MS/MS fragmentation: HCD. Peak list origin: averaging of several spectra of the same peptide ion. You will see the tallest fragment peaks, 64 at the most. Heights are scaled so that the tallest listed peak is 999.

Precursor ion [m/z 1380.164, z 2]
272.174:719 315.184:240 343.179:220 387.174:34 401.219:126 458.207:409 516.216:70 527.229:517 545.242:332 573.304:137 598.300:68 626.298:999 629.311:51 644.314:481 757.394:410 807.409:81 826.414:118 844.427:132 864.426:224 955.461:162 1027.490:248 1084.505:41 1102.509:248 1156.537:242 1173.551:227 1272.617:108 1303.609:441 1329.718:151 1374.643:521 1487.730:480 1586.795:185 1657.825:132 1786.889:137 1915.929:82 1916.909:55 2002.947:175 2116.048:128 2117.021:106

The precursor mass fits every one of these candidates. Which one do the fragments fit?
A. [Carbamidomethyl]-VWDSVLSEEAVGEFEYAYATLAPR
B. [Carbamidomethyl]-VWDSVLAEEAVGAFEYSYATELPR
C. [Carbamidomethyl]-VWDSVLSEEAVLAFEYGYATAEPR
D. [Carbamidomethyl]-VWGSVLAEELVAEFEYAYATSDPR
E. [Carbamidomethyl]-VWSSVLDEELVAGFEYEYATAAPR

Which one? C, [Carbamidomethyl]-VWDSVLSEEAVLAFEYGYATAEPR.

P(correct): 99%
Interpreted peaks: 272.174 (y2); 315.184 (a2); 343.179 (b2); 401.219 (y3); 458.207 (b3); 527.229 (b4-H2O); 545.242 (b4); 573.304 (y5); 626.298 (b5-H2O); 644.314 (b5); 757.394 (b6); 807.409 (y7); 826.414 (b7-H2O); 844.427 (b7); 864.426 (y8); 955.461 (b8-H2O); 1027.490 (y9); 1084.505 (b9-H2O); 1102.509 (b9); 1156.537 (y10); 1173.551 (b10); 1272.617 (b11); 1303.609 (y11); 1374.643 (y12); 1487.730 (y13); 1586.795 (y14); 1657.825 (y15); 1786.889 (y16); 1915.929 (y17); 1916.909 (y17 isotope); 2002.947 (y18)